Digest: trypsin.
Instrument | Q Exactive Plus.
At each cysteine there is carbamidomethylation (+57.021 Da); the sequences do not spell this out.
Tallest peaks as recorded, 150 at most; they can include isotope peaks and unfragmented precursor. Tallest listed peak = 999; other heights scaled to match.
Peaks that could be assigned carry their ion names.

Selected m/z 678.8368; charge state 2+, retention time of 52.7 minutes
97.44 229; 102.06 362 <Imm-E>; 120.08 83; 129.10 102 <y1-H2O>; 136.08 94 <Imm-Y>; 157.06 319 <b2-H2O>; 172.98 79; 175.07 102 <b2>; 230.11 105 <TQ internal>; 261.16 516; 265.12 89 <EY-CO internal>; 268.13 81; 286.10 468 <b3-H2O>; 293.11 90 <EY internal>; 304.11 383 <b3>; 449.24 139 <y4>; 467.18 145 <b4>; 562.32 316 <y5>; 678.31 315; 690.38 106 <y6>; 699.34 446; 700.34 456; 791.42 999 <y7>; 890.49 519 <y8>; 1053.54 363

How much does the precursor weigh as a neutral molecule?
Evaluating 2 × (m/z − 1.00728) gives 1355.659 Da.

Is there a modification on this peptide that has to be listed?
No, none.

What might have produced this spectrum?
* SSEYVTQLNSTK (0.99)

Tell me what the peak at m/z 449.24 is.
The ion y4 accounts for m/z 449.24: the last 4 residues (NSTK), charge 1+.

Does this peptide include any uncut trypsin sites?
The peptide contains none.

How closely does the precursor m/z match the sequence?
A theoretical m/z of 678.8357 puts the error at +1.6 ppm.